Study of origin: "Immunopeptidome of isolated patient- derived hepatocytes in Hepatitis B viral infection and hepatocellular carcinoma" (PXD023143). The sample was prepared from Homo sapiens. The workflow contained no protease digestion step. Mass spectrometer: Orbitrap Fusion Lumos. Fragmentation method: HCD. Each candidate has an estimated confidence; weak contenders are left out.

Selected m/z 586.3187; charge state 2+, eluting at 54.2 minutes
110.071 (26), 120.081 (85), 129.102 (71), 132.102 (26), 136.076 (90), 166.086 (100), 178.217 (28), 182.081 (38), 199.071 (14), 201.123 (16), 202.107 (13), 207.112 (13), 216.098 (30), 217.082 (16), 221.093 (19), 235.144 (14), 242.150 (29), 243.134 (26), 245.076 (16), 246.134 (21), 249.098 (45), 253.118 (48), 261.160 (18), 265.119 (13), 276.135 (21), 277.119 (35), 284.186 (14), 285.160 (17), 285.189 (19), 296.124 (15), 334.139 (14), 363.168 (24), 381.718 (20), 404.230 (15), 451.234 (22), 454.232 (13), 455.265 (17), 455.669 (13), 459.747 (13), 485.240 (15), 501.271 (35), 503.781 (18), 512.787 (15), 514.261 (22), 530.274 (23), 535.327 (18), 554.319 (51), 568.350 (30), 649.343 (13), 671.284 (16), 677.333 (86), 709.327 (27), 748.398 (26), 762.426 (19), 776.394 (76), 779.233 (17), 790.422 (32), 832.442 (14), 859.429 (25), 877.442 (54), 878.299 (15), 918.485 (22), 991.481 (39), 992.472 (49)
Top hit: [-17.0265]-QHM[+15.9949]KLKLQF
Assignment confidence: 0.90
Competing matches: -
Chemical formula: C54H86N14O13S; Calculated monoisotopic mass: 1170.6220 Da; Bond coverage: 3 of 8; Organism: Homo sapiens; Order not shown by the fragments: Q1-H2, M3-L5, K6-Q8
Fragment annotation:
110.071: imm. H
120.081: imm. F
166.086: y1
249.098: b2
276.135: y2-H2O
277.119: y2-NH3
503.781: b8^2
535.327: y4
554.319: prec-CH4SO^2
Looks chimeric with: DERIYVTNY, charge 2, m/z 586.78; its peaks: y1 182.081, b2 245.076, y2 296.124, b4 514.261, b6 776.394, b7 877.442, b8 991.481